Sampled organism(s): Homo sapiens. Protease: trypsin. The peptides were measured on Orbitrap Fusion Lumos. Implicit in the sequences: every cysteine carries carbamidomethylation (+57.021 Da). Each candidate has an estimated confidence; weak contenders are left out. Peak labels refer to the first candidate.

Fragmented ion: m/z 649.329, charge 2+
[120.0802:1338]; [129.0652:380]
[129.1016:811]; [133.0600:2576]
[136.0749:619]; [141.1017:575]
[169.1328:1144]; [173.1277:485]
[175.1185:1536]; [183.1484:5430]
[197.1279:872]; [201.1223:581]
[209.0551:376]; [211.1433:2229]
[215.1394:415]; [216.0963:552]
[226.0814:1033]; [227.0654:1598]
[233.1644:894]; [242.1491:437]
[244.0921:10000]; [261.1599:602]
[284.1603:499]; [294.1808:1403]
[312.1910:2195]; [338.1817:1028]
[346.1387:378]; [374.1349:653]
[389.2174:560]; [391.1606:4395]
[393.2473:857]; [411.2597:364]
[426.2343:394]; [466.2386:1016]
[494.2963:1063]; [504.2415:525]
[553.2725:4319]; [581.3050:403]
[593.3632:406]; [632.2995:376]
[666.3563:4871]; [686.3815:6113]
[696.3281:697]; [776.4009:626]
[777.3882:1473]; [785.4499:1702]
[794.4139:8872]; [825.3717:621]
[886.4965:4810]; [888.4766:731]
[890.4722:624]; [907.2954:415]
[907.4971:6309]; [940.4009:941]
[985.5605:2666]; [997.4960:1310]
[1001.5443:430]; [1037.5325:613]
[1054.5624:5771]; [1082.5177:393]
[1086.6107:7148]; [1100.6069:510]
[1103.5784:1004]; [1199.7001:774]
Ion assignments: 175.12 [y1] | 338.18 [y2] | 466.24 [y3] | 553.27 [y4] | 666.36 [y5] | 794.41 [y6] | 907.50 [y7] | 1054.56 [y8] | 244.09 [b2] | 391.16 [b3] | 504.24 [b4] | 632.30 [b5] | 776.40 [y6-18] | 777.39 [y6-17] | 890.47 [y7-17] | 1037.53 [y8-17] | 226.08 [b2-18] | 227.07 [b2-17] | 374.13 [b3-17] | 216.10 [a2] | 173.13 [internal LS-28] | 201.12 [internal LS] | 233.16 [internal FL-28] | 242.15 [internal LQ] | 261.16 [internal FL] | 389.22 [internal QFL] | 120.08 [imm. F] | 136.07 [imm. Y]
Peptide candidates:
#1 DQFLQLSQYR	0.99
Formula: C58H88N16O18
Calculated mass: 1296.6463 Da
Backbone bonds with an ion: 8 of 9
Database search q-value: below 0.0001
From protein: GDH/6PGL endoplasmic bifunctional protein (H6PD, O95479)
Position in protein: 100-109
Neutral mass: 1296.643 Da
Looks chimeric with: KVPGVTAIELDEDTGTFR, charge 3, m/z 650.00; its peaks: 581.31 [y5] | 696.33 [y6] | 825.37 [y7] | 940.40 [y8]